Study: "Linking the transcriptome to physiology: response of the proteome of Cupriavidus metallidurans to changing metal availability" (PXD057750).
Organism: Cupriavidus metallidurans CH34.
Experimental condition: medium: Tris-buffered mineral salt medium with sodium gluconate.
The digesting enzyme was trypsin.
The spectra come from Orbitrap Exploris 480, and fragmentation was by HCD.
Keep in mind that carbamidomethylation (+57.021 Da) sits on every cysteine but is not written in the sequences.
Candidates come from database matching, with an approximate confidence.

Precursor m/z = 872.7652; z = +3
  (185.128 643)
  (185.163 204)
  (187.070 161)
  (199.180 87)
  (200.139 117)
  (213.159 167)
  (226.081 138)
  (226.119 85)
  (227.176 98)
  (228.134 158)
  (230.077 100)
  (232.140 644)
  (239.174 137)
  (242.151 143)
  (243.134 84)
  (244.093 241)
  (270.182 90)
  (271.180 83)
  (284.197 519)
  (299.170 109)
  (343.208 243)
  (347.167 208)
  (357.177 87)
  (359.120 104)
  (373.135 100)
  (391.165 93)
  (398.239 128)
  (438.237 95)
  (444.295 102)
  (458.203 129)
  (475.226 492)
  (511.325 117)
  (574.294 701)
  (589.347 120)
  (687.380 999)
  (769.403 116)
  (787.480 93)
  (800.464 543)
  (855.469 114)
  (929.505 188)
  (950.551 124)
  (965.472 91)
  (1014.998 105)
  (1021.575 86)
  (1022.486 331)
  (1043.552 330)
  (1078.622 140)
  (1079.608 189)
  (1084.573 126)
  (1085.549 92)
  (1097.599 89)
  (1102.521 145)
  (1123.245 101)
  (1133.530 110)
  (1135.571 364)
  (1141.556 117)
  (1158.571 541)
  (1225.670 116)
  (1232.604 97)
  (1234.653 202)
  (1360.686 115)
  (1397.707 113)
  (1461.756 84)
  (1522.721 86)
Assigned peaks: 232.14 (y2); 347.17 (y3); 475.23 (y4); 574.29 (y5); 687.38 (y6); 800.46 (y7); 929.51 (y8); 1043.55 (y9); 1158.57 (y10); 185.13 (b2); 284.20 (b3); 769.40 (b7); 458.20 (y4-NH3); 1141.56 (y10-NH3); 185.16 (int(VI-CO)); 187.07 (int(GE)); 199.18 (int(IL-CO)); 200.14 (int(NI-CO)); 213.16 (int(VI)); 226.08 (int(EN-H2O)); 227.18 (int(IL)); 228.13 (int(NI)); 230.08 (int(DN)); 243.13 (int(IE)); 244.09 (int(EN)); 357.18 (int(IEN)); 359.12 (int(DNE)); 373.14 (int(ENE))
Call: IAVIENEFGEENIDNEILVQDGR
Confidence: near certain
PTMs: none; Monoisotopic mass: 2615.2715 Da; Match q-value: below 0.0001; From protein: Cobalamin synthesis protein, P47K (Putative GTPase) (yjiA, Q1LS63); Location: 34-56; Organism: Cupriavidus metallidurans